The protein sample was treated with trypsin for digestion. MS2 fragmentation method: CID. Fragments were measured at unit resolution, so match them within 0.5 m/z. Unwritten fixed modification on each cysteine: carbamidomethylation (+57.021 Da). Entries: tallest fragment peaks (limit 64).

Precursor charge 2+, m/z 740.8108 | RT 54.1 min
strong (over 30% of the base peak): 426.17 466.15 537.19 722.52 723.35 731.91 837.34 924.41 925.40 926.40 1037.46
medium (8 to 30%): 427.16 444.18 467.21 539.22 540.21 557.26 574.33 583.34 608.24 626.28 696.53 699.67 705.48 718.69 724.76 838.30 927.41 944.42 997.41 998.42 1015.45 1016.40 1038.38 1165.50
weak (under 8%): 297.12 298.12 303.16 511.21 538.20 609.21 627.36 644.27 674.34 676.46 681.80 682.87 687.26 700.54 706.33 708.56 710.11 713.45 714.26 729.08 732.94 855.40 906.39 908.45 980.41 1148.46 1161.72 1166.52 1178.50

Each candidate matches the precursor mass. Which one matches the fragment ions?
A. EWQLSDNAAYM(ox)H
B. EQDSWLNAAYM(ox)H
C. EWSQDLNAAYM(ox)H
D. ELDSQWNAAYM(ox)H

(A)
For the b and y ions, the match counts are 17 for A, 10 for B, 12 for C and 10 for D.

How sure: very high, 99%
Fragment annotation:
* 303.16 = y2
* 466.15 = y3
* 537.19 = y4
* 608.24 = y5
* 722.52 = y6
* 837.34 = y7
* 924.41 = y8
* 1037.46 = y9
* 1165.50 = y10
* 583.34 = y10^2+
* 676.46 = y11^2+
* 444.18 = b3
* 557.26 = b4
* 644.27 = b5
* 944.42 = b8
* 1015.45 = b9
* 1178.50 = b10
* 906.39 = y8-18
* 1148.46 = y10-17
* 574.33 = y10-18^2+
* 298.12 = b2-18
* 426.17 = b3-18
* 539.22 = b4-18
* 626.28 = b5-18
* 855.40 = b7-18
* 926.40 = b8-18
* 997.41 = b9-18
* 731.91 = p-18^2+
* 467.21 = y3 isotope
* 538.20 = y4 isotope
* 609.21 = y5 isotope
* 838.30 = y7 isotope
* 925.40 = y8 isotope
* 1016.40 = b9 isotope
* 1038.38 = y9 isotope
* 1166.52 = y10 isotope